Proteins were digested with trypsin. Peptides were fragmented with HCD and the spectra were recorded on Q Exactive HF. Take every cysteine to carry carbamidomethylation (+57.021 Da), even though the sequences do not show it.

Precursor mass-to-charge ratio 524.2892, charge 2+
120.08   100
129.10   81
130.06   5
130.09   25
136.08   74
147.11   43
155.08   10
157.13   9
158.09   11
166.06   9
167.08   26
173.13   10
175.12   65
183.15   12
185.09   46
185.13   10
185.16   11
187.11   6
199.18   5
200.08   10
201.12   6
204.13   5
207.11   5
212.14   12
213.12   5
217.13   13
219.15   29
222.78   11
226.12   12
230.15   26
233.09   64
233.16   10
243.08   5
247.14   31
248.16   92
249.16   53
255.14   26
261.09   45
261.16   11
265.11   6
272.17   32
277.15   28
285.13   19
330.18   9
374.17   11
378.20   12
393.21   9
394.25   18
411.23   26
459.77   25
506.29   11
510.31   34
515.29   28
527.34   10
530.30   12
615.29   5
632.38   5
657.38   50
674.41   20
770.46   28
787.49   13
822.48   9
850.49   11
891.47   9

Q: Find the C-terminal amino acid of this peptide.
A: Arginine [R].

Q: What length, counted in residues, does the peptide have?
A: The peptide has 8 residues.

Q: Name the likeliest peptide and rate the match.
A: EMLFVRPR (0.99)

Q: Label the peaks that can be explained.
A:
| m/z | ion |
|---|---|
| 175.12 | y1 |
| 272.17 | y2 |
| 527.34 | y4 |
| 674.41 | y5 |
| 787.49 | y6 |
| 394.25 | y6²⁺ |
| 459.77 | y7²⁺ |
| 261.09 | b2 |
| 374.17 | b3 |
| 158.09 | y1-NH3 |
| 255.14 | y2-NH3 |
| 510.31 | y4-NH3 |
| 657.38 | y5-NH3 |
| 770.46 | y6-NH3 |
| 243.08 | b2-H2O |
| 233.09 | a2 |
| 515.29 | p-H2O²⁺ |
| 120.08 | immonium F |

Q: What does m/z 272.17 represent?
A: Ion: y2. m/z: 272.17. Corresponds to the last 2 residues (PR), charge 1+.

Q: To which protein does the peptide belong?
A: Protein Jade-3 (Jade3, Q6IE82), residues 103 to 110.

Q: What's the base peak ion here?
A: That peak, m/z 120.08, is immonium F: the immonium ion of phenylalanine.

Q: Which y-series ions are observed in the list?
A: y1, y2, y4, y5, y6 and y7.